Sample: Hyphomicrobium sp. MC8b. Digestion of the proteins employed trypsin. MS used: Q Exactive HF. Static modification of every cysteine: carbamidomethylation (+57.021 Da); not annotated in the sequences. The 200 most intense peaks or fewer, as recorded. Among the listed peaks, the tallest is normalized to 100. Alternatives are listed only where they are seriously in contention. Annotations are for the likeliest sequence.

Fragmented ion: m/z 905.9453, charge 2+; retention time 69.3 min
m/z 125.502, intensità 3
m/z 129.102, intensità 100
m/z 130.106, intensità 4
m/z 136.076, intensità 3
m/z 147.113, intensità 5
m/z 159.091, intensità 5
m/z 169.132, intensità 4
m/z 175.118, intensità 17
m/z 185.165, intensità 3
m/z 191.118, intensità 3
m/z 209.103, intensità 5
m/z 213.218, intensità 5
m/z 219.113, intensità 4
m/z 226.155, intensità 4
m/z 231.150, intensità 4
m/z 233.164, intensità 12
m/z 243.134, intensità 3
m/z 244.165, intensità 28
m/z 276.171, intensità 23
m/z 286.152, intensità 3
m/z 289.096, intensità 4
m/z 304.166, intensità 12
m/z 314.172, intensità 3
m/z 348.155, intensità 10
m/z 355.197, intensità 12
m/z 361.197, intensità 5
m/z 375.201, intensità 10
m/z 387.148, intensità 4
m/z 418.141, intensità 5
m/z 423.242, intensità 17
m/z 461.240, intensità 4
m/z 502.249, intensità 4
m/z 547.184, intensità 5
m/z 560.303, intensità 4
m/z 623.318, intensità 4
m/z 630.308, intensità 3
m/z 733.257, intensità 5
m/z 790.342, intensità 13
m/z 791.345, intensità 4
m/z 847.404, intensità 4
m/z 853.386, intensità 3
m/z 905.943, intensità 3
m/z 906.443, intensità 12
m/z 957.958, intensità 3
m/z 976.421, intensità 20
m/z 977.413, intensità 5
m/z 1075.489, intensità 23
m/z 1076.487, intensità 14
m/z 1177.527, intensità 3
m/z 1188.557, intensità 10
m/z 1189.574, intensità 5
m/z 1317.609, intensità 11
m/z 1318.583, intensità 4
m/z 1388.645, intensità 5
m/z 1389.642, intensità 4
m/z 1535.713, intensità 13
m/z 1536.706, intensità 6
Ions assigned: 147.11 y1 | 244.17 y2 | 502.25 y4 | 630.31 y5 | 790.34 y6 | 976.42 y7 | 1075.49 y8 | 1188.56 y9 | 1317.61 y10 | 1388.65 y11 | 1535.71 y12 | 276.17 b2 | 423.24 b3 | 623.32 b5 | 129.10 y1-H2O | 226.16 y2-H2O | 355.20 y3-H2O | 905.94 parent++ | 191.12 int. FA-CO | 219.11 int. FA | 243.13 int. EI | 289.10 int. CQ | 314.17 int. AEI | 348.16 int. FAE | 387.15 int. QEE | 418.14 int. CQE | 461.24 int. FAEI | 547.18 int. CQEE | 159.09 W immonium | 130.11 y1-H2O iso1 | 791.35 y6 iso1 | 1076.49 y8 iso1 | 1389.64 y11 iso1 | 1536.71 y12 iso1
Ranked matches:
#1 FKFAEIVWCQEEPK - 99%
Theoretical neutral mass: 1809.8760 Da; Error: +0.0 ppm; Backbone bonds with an ion: 11 of 13; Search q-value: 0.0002; Order not fixed by the main ion series: F1-K2